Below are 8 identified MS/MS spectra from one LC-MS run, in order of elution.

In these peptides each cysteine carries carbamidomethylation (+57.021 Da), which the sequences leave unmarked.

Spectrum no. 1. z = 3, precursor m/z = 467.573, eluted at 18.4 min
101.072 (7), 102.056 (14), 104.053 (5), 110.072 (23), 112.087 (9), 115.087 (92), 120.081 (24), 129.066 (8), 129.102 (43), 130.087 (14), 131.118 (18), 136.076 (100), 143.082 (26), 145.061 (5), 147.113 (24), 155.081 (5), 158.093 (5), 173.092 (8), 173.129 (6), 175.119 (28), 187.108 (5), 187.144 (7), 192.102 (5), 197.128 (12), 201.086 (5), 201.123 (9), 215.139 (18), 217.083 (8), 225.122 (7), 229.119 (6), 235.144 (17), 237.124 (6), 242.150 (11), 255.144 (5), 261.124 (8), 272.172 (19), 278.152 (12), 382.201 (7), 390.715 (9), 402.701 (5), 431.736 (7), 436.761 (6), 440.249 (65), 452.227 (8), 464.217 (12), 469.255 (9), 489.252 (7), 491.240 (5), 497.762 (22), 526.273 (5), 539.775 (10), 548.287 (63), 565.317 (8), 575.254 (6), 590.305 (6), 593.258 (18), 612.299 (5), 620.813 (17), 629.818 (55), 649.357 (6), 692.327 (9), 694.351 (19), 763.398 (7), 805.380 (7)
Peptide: (carb)-VYTDVNTHRPR
Reliability: 0.99
Ions assigned: imm(H) at 110.072; imm(R-NH3) at 112.087; a1 at 115.087; imm(Y) at 136.076; b1 at 143.082; y1-NH3 at 158.093; y1 at 175.119; int(TD) at 217.083; y2-NH3 at 255.144; y2 at 272.172; a2 at 278.152; y6-NH3++ at 382.201; y6++ at 390.715; y7-NH3++ at 431.736; y7++ at 440.249; int(VNTH) at 452.227; y8-NH3++ at 489.252; y8++ at 497.762; y9-NH3++ at 539.775; y9++ at 548.287; y10-H2O++ at 620.813; y10++ at 629.818; y5-NH3 at 649.357; y6-NH3 at 763.398

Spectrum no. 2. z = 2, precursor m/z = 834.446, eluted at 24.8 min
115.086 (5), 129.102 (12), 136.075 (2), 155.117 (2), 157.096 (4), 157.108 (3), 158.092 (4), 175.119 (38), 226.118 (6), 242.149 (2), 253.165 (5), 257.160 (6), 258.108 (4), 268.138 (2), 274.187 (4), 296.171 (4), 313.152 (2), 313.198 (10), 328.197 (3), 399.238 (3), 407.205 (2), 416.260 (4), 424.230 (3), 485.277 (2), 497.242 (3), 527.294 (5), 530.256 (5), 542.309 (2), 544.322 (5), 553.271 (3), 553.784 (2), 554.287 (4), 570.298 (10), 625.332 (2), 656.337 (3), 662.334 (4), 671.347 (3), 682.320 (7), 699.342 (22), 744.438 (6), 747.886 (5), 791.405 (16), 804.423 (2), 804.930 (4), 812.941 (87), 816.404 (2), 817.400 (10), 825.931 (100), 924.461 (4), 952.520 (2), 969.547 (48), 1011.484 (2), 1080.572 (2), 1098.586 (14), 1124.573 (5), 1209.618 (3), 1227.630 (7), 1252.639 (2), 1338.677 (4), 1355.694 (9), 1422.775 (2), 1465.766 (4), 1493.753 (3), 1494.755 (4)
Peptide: (carb)-LRQEEPQSLQAAVR
Reliability: 0.99
Ions assigned: a1 at 129.102; b1 at 157.096; y1-H2O at 157.108; y1-NH3 at 158.092; y1 at 175.119; int(PQ) at 226.118; int(LQ) at 242.149; y2-NH3 at 257.160; int(QE) at 258.108; y2 at 274.187; b2-NH3 at 296.171; int(PQS) at 313.152; b2 at 313.198; y3-NH3 at 328.197; y4-NH3 at 399.238; y4 at 416.260; b3-NH3 at 424.230; y9++ at 485.277; b8-H2O++ at 497.242; y5-NH3 at 527.294; y5 at 544.322; b4-NH3 at 553.271; b9-H2O++ at 553.784; b4 at 570.298; int(PQSLQA) at 625.332; b11++ at 662.334; a5 at 671.347; b5-NH3 at 682.320; b5 at 699.342; y7 at 744.438; y13-NH3++ at 747.886; parent-NH3++ at 825.931; b7 at 924.461; y9-NH3 at 952.520; y9 at 969.547; b8 at 1011.484; y10-H2O at 1080.572; y10 at 1098.586; b9 at 1124.573; y11-H2O at 1209.618; y11 at 1227.630; b10 at 1252.639; y12-NH3 at 1338.677; y12 at 1355.694; a13 at 1465.766; b13 at 1493.753; y13-NH3 at 1494.755

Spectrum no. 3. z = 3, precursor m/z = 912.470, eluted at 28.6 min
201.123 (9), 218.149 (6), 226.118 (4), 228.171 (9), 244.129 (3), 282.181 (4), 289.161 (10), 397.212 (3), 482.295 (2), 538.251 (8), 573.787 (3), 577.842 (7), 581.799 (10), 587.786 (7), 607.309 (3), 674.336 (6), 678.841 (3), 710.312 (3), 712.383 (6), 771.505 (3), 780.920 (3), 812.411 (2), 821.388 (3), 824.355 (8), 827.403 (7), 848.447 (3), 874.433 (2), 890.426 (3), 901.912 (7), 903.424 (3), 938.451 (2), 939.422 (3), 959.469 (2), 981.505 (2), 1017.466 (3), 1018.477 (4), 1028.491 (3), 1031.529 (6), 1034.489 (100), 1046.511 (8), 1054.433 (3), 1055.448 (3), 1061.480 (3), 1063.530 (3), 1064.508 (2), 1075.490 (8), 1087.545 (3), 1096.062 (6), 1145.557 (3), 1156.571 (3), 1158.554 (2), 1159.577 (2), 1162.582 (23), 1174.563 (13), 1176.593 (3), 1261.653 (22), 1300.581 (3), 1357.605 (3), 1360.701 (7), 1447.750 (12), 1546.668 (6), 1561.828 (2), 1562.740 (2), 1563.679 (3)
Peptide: ISTDKETNEGVLSVVKPLNYEENR isolated at M+1
Reliability: 0.90
Ions assigned: b2 at 201.123; int(VK) at 228.171; int(DK) at 244.129; y2 at 289.161; b10++ at 538.251; y9++ at 581.799; b11++ at 587.786; b6 at 674.336; b13-H2O++ at 678.841; y5 at 710.312; y13++ at 780.920; y6 at 824.355; y8-NH3 at 1017.466; b9 at 1018.477; y8 at 1034.489; b10 at 1075.490; y9-NH3 at 1145.557; y9 at 1162.582; b11 at 1174.563; y10 at 1261.653; y11 at 1360.701; y12 at 1447.750

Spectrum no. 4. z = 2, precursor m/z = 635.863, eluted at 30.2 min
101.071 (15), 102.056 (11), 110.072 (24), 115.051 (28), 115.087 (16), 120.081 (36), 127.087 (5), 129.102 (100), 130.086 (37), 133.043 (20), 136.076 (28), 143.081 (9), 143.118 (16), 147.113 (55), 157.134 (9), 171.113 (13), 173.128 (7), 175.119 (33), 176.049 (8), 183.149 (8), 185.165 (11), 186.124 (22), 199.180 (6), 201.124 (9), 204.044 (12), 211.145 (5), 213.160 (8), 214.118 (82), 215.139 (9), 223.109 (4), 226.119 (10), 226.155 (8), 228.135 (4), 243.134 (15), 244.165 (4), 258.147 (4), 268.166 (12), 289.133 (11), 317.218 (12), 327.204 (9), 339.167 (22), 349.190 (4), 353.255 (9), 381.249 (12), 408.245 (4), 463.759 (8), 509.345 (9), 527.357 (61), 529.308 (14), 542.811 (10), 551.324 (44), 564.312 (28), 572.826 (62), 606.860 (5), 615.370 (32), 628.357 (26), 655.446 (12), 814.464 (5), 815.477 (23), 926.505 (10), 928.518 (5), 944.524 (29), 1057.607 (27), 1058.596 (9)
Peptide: (carb)-AVLECKPLGIK
Reliability: 0.99
Ions assigned: imm(E) at 102.056; b1 at 115.051; y1-H2O at 129.102; y1-NH3 at 130.086; imm(C(cam)) at 133.043; y1 at 147.113; a2 at 186.124; b2 at 214.118; int(PLG) at 268.166; y3 at 317.218; b3 at 327.204; int(PLGI) at 381.249; y7++ at 408.245; y8-H2O++ at 463.759; y5 at 527.357; y9++ at 529.308; y6 at 655.446; y7 at 815.477; y8-H2O at 926.505; y8 at 944.524; y9 at 1057.607

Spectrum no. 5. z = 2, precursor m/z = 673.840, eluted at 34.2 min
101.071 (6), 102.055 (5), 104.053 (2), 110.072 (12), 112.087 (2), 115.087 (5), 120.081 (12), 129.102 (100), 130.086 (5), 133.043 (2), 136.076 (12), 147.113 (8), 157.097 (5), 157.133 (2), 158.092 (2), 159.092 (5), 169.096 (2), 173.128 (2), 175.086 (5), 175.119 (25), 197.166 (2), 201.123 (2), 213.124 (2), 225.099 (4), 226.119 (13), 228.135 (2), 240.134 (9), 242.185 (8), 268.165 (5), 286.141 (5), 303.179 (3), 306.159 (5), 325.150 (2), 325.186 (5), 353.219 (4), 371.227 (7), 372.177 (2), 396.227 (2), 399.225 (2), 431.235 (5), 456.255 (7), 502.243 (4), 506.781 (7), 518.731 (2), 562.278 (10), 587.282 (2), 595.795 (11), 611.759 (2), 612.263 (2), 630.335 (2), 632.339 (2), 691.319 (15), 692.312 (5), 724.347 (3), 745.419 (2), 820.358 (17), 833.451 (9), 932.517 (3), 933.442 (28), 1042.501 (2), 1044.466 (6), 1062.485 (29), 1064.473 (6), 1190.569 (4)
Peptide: (carb)-IKELEEMQQR
Reliability: 0.99
Ions assigned: imm(Q) at 101.071; imm(E) at 102.055; imm(M) at 104.053; imm(R-NH3) at 112.087; a1 at 129.102; b1 at 157.097; y1-NH3 at 158.092; y1 at 175.119; b2-NH3 at 268.165; y2 at 303.179; int(KEL-H2O) at 353.219; int(KEL) at 371.227; int(ELE) at 372.177; b3-H2O at 396.227; y3 at 431.235; y4 at 562.278; y9-NH3++ at 587.282; y9++ at 595.795; y5 at 691.319; y6 at 820.358; y7 at 933.442; y8-H2O at 1044.466; y8 at 1062.485; y9 at 1190.569

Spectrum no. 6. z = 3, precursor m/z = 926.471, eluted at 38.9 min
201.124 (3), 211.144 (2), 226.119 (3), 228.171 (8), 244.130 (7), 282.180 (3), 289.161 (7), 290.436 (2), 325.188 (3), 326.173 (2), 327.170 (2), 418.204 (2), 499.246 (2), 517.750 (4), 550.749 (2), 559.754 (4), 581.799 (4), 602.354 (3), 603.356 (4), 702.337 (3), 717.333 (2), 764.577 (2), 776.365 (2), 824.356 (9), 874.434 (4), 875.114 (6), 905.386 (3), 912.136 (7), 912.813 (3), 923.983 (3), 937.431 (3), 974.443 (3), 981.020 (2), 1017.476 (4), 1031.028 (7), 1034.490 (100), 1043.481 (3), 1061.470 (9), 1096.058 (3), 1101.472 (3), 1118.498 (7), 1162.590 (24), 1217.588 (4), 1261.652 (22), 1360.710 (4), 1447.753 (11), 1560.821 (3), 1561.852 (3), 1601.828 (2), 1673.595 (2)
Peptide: (carb)-ISTDKETNEGVLSVVKPLNYEENR
Reliability: 0.99
Ions assigned: int(LS) at 201.124; int(PL) at 211.144; b2-H2O at 226.119; int(VK) at 228.171; b2 at 244.130; y2 at 289.161; int(PLN) at 325.188; b3-H2O at 327.170; y3 at 418.204; y8++ at 517.750; b10-H2O++ at 550.749; b10++ at 559.754; y9++ at 581.799; b6 at 717.333; y6 at 824.356; y23+++ at 874.434; y7 at 937.431; y8-NH3 at 1017.476; y18++ at 1031.028; y8 at 1034.490; b9-H2O at 1043.481; b9 at 1061.470; b10-NH3 at 1101.472; b10 at 1118.498; y9 at 1162.590; b11 at 1217.588; y10 at 1261.652; y11 at 1360.710; y12 at 1447.753; y13 at 1560.821

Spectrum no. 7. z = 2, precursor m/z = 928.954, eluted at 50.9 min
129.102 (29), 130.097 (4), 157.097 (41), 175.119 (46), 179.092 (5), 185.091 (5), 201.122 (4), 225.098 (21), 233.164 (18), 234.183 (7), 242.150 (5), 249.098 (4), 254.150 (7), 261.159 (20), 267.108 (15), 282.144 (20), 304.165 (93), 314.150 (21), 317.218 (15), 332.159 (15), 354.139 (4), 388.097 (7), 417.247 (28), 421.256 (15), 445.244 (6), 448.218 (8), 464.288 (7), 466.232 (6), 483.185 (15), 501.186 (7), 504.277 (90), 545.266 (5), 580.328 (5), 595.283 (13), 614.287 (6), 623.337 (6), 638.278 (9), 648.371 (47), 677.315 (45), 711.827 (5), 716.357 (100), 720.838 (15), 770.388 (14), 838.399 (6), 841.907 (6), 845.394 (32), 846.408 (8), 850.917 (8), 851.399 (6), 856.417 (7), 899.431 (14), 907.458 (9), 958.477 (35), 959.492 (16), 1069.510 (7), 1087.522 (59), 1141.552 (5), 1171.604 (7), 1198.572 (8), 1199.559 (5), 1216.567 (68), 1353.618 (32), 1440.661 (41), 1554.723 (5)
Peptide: (carb)-IFLSHEELEPDSIER
Reliability: 0.99
Ions assigned: a1 at 129.102; b1 at 157.097; y1 at 175.119; int(LS) at 201.122; int(SH) at 225.098; int(FL-CO) at 233.164; int(HE-H2O) at 249.098; int(FL) at 261.159; int(HE) at 267.108; b2 at 304.165; int(SHE) at 354.139; b3 at 417.247; int(SHEE) at 483.185; b4 at 504.277; b5-H2O at 623.337; b11++ at 677.315; b12-H2O++ at 711.827; y6 at 716.357; b12++ at 720.838; b6 at 770.388; b14++ at 841.907; y7 at 845.394; y14++ at 850.917; b7 at 899.431; y8 at 958.477; y9-H2O at 1069.510; y9 at 1087.522; b9 at 1141.552; y10-H2O at 1198.572; y10-NH3 at 1199.559; y10 at 1216.567; b11 at 1353.618; b12 at 1440.661

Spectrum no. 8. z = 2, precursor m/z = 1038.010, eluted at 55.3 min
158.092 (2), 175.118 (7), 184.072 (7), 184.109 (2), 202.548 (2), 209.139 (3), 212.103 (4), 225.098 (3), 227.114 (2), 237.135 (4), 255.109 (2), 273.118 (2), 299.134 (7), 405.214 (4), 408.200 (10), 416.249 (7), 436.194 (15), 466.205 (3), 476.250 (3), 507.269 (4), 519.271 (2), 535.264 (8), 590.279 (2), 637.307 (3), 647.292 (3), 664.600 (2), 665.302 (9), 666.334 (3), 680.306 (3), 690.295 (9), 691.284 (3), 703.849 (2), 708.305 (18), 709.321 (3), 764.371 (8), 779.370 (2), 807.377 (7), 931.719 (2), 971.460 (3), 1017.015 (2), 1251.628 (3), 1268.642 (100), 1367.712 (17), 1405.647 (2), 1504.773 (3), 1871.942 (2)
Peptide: (carb)-ASAPNSHVPLSSAFFASWR
Reliability: 0.90
Ions assigned: y1-NH3 at 158.092; y1 at 175.118; b2-H2O at 184.072; int(PN-CO) at 184.109; int(HV-CO) at 209.139; int(PN) at 212.103; int(SH) at 225.098; int(HV) at 237.135; b3-H2O at 255.109; b3 at 273.118; int(PNS) at 299.134; int(PNSH) at 436.194; b5-H2O at 466.205; y4 at 519.271; int(PNSHV) at 535.264; y5 at 666.334; a7 at 680.306; b7-H2O at 690.295; b7-NH3 at 691.284; b7 at 708.305; b8 at 807.377; y8 at 971.460; y11-NH3 at 1251.628; y11 at 1268.642; y12 at 1367.712; y13 at 1504.773

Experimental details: Source organism: Homo sapiens. The sample: material: lung tissue; clinical group: lung squamous cell carcinoma tumor; method: label-free LC-MS/MS, Q Exactive, basic reversed-phase fractionation; fraction: bRPLC fraction 07. Protease for the digest: trypsin. Tandem mass spectra were obtained by HCD.